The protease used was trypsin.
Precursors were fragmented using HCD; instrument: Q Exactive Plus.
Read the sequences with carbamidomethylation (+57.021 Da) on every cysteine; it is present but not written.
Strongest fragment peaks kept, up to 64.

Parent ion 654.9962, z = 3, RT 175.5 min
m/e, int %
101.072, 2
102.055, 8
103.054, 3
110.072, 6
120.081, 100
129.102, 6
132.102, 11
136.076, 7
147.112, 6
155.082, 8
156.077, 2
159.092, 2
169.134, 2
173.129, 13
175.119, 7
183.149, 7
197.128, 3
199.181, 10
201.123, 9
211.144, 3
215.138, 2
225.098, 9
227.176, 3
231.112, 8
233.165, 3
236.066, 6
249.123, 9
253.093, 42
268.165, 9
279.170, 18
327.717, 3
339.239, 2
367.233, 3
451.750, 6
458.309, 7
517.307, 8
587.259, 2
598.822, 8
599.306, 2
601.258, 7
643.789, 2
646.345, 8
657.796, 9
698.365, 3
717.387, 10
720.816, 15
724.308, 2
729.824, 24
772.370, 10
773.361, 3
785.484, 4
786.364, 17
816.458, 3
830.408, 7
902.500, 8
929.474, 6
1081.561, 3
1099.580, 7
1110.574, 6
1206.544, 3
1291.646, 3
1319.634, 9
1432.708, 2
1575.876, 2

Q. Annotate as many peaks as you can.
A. [(132.102, "y1 +L"), (279.170, "y2 +F"), (253.093, "b2 +DH"), (724.308, "b6"), (601.258, "b10++"), (657.796, "b11++ +L"), (729.824, "b13++ +SG"), (786.364, "b14++ +L"), (720.816, "b13-H2O++"), (225.098, "a2"), (173.129, "int LS-CO"), (197.128, "int LT-H2O"), (199.181, "int LL-CO"), (201.123, "int LS"), (215.138, "int LT"), (227.176, "int LL"), (101.072, "imm(Q)"), (110.072, "imm(H)"), (120.081, "imm(F)")]

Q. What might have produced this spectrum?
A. DHPLTCDHPQLSGLLFL
Confidence: high
Another precursor seems to contribute: LPGLVFLYMEK, charge 2, m/z 655.37; its peaks: y1 147.112, b2 211.144, b3 268.165, y6 830.408, y7 929.474, y9 1099.580